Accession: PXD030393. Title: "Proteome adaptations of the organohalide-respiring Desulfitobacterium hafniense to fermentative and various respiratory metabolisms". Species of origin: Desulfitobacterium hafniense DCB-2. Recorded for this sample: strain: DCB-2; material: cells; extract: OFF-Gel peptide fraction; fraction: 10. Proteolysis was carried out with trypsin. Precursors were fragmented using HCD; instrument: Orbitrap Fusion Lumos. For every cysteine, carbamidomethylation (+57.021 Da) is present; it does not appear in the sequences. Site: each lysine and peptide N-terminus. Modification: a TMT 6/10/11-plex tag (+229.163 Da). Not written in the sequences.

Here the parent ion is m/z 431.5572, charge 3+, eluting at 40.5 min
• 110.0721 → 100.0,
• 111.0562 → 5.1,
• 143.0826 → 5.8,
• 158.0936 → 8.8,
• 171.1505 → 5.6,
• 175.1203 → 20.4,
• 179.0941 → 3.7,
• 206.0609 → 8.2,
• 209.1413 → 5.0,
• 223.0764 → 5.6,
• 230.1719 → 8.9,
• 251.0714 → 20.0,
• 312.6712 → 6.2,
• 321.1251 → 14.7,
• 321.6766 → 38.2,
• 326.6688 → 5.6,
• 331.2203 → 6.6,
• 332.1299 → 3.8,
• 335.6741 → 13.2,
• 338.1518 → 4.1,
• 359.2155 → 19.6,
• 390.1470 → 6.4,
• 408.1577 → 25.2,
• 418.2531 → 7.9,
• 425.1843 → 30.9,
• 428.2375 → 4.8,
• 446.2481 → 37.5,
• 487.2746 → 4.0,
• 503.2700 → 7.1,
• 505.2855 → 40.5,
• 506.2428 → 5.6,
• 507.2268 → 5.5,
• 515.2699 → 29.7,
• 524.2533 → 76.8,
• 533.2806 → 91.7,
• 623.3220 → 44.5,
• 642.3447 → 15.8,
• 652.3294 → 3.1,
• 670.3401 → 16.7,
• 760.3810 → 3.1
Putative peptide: ESSHVVSM[Dioxidation]R (fairly confident)
Calculated monoisotopic mass: 1291.6393 Da | Neutral mass: 1291.650 Da
Fragment matches: 110.07 Imm-H | 158.09 y1-NH3 | 175.12 y1 | 223.08 int(SM[Dioxidation]-CO) | 230.17 intact tag | 251.07 int(SM[Dioxidation]) | 321.13 y2-NH3 | 326.67 b4-H2O++ | 331.22 a1 | 335.67 b4++ | 338.15 y2 | 359.22 b1 | 408.16 y3-NH3 | 418.25 a2 | 425.18 y3 | 428.24 b2-H2O | 446.25 b2 | 505.29 a3 | 506.24 y4-H2O | 507.23 y4-NH3 | 515.27 b3-H2O | 524.25 y4 | 533.28 b3 | 623.32 y5 | 642.34 a4 | 652.33 b4-H2O | 670.34 b4 | 760.38 y6